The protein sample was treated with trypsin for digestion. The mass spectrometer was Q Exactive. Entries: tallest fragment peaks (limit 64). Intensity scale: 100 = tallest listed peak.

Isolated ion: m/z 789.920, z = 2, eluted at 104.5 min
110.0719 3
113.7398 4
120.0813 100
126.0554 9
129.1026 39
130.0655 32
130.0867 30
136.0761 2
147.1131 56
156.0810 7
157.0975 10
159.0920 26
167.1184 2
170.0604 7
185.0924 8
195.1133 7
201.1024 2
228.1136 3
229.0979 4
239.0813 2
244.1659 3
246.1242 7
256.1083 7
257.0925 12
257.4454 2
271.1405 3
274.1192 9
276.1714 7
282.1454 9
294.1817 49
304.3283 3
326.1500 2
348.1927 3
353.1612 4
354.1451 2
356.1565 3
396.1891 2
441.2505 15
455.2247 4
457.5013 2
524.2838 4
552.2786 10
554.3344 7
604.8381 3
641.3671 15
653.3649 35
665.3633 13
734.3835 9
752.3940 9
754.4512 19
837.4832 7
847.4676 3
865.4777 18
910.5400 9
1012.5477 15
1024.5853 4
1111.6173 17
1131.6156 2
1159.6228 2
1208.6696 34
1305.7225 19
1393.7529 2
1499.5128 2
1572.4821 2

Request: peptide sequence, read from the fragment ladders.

Since the precursor at m/z 789.920 has charge 2+, its neutral mass is 1577.825 Da.

With water plus a proton (19.018) as the starting point, the y ladder from the C-terminus reads:
y1 147.1131: +128.0953 = K
y2 294.1817: +147.0686 = F
y3 441.2505: +147.0688 = F
y4 554.3344: +113.0839 = L/I
y5 641.3671: +87.0327 = S
y6 754.4512: +113.0841 = L/I
y ion 910.5400: +156.0888 = possibly R, or G + V (order not shown)
y ion 1024.5853: +114.0453 = N
y ion 1111.6173: +87.0320 = S
y ion 1208.6696: +97.0523 = P
y ion 1305.7225: +97.0529 = P
Remainder from the last y ion to MH+: 273.11 = possibly C(+57.02) + L/I, or S + W (order not shown)

The steps fix [gap 273.11]PPSN[gap 156.0888]LSLFFK, where a mass stands for residues that they leave open. L stands for leucine or isoleucine, which have the same mass.

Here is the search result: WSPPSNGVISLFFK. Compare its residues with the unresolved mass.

273.11 Da is WS, whose residues add up to 273.111.
156.0888 Da is GV, whose residues add up to 156.090.
Calculated mass 1577.824 Da; observed 1577.825 Da.

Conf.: 0.99
Assigned peaks: y1 (147.1131), y2 (294.1817), y3 (441.2505), y4 (554.3344), y5 (641.3671), y6 (754.4512), y8 (910.5400), y9 (1024.5853), y10 (1111.6173), y11 (1208.6696), y11²⁺ (604.8381), y12 (1305.7225), y12²⁺ (653.3649), b2 (274.1192), y1-H2O (129.1026), y1-NH3 (130.0867), y2-H2O (276.1714), b2-H2O (256.1083), b3-H2O (353.1612), a2 (246.1242), int GV (157.0975), int PP-CO (167.1184), int SP (185.0924), int PP (195.1133), int NGV (271.1405), int SPP (282.1454), int SLF (348.1927), int PSNG (356.1565), int PPSN (396.1891), int PSNGV (455.2247), int PPSNGV (552.2786), F immonium (120.0813), W immonium (159.0920)